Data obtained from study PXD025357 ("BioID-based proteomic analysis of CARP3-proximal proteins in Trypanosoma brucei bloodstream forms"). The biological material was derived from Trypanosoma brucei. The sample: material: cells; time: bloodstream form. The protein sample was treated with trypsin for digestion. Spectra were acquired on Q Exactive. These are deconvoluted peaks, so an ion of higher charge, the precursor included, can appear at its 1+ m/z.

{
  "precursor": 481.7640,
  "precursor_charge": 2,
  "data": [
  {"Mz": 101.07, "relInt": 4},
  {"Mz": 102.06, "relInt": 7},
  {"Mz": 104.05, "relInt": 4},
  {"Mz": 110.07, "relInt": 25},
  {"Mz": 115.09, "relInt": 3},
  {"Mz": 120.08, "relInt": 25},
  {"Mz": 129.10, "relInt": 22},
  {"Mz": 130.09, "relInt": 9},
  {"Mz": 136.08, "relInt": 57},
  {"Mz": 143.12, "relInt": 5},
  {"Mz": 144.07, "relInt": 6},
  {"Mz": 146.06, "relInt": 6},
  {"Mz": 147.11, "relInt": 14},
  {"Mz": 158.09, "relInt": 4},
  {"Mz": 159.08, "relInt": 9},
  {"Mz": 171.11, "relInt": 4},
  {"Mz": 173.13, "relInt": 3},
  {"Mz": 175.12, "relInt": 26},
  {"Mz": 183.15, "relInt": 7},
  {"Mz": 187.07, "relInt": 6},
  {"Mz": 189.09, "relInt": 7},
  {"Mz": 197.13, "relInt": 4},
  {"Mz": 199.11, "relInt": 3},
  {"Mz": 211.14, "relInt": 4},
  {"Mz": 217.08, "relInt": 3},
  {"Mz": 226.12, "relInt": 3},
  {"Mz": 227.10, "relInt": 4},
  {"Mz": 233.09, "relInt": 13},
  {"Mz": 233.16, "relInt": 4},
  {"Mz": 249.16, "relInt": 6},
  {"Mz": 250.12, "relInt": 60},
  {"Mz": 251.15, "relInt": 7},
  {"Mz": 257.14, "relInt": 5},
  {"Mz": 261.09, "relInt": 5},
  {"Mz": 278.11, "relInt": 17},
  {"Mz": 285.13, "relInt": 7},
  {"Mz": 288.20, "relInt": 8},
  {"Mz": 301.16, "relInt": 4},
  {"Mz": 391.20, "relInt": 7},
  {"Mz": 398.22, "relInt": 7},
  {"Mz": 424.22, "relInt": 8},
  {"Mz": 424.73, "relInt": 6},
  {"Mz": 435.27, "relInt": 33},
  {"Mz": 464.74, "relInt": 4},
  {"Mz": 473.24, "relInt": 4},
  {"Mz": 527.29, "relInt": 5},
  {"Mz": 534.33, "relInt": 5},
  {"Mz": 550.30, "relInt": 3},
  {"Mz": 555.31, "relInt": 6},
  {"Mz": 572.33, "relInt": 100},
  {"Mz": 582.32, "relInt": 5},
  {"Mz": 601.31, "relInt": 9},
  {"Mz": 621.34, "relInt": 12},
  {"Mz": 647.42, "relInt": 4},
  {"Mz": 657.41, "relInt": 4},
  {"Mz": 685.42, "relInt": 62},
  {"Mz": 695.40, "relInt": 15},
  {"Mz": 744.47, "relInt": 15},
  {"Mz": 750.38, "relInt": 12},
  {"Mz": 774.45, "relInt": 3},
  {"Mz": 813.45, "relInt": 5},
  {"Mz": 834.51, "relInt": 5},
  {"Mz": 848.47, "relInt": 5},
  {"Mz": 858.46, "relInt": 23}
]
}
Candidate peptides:
1. NYLHFIR: 99%
Modified residues: none; Theoretical neutral mass: 961.5134 Da; Error: +0.1 ppm; Bond coverage: 5 of 6; Observed mass: 961.513 Da; Order not shown by the fragments: N1-Y2
Matched peaks: y4 = 572.33 | y5 = 685.42 | a2 = 250.12 | Imm-Y = 136.08 | y3 = 435.27 | y1 = 175.12 | Imm-H = 110.07 | Imm-F = 120.08 | b2 = 278.11 | y2 = 288.20 | b3 = 391.20 | int LH = 251.15 | int LHF = 398.22 | int HF = 285.13 | y4-NH3 = 555.31 | b2-NH3 = 261.09 | int HF-CO = 257.14 | y1-NH3 = 158.09